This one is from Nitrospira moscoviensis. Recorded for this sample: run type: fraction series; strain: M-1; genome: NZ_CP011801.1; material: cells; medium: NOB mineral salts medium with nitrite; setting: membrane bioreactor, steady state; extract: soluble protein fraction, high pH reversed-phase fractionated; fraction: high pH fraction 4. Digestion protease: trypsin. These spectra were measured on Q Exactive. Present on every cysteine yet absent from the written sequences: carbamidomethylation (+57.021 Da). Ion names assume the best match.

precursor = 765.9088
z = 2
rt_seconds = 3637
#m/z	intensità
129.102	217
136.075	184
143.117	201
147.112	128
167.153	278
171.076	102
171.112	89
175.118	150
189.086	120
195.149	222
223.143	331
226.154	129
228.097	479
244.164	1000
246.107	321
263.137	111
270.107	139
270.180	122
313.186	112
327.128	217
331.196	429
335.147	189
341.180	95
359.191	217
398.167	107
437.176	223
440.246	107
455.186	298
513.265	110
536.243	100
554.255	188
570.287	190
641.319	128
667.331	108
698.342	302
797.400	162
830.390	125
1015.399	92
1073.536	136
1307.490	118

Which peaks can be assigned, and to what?
| m/z | ion |
|---|---|
| 147.112 | y1 |
| 244.164 | y2 |
| 513.265 | y5 |
| 570.287 | y6 |
| 641.319 | y7 |
| 698.342 | y8 |
| 189.086 | b2 |
| 246.107 | b3 |
| 359.191 | b4 |
| 129.102 | y1-H2O |
| 226.154 | y2-H2O |
| 171.076 | b2-H2O |
| 228.097 | b3-H2O |
| 341.180 | b4-H2O |
| 440.246 | b5-H2O |
| 331.196 | a4 |
| 143.117 | int. GI-CO |
| 171.112 | int. GI |
| 263.137 | int. VY |
| 270.107 | int. PGD |
| 270.180 | int. GIV |
| 327.128 | int. GPGD |
| 136.075 | Imm-Y |

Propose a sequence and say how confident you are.
STGIVYLVGAGPGDPK, probability 0.99

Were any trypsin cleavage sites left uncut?
No.